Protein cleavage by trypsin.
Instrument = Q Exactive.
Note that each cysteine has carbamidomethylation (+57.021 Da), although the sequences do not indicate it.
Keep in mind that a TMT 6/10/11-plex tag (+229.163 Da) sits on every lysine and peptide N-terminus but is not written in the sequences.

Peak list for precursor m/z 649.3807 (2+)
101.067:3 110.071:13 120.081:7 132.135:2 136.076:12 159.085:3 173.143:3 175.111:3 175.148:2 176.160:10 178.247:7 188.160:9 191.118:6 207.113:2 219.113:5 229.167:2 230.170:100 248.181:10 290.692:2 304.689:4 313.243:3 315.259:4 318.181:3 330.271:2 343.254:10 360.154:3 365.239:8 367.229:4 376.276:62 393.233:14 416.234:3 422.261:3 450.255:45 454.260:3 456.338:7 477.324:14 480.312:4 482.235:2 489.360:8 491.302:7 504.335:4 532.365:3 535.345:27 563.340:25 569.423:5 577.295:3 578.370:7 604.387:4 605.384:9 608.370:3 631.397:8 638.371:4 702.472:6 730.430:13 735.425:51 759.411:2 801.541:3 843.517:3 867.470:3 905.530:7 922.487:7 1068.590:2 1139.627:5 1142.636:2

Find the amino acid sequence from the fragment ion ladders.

Given a precursor m/z of 649.3807 and a charge of 2+, the neutral mass equals 1296.747 Da.

Reading the y ions from the C-terminus, with water plus a proton (19.018) as the start:
y1 376.276: +357.258 = K(+229.16)
y2 491.302: +115.026 = D
y3 638.371: +147.069 = F
y4 735.425: +97.054 = P
y6 905.530: +170.105 = a gap (could be A + V, or G + L/I, in either order)
Last y -> MH+ (whole peptide): 392.22 = Y with the terminal +229.16

The b series goes from the N-terminus, and its starting value is a proton (1.007):
b1 393.233: +392.226 = Y with the terminal +229.16
b2 450.255: +57.022 = G
b3 563.340: +113.085 = L/I
b 922.487: +359.147 = an unread stretch
Remainder from the last b ion to MH+ minus water: 357.26 = K(+229.16)

Result: YGIPFDK, 1296.748 Da (calculated). These steps cannot tell L from I.

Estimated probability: 0.99
Peak identities: {"120.081": "Imm-F", "136.076": "Imm-Y", "230.170": "whole tag", "360.154": "internal PFD", "365.239": "a1", "376.276": "y1", "393.233": "b1", "422.261": "a2", "450.255": "b2", "491.302": "y2", "535.345": "a3", "563.340": "b3", "638.371": "y3", "735.425": "y4", "905.530": "y6", "922.487": "b6"}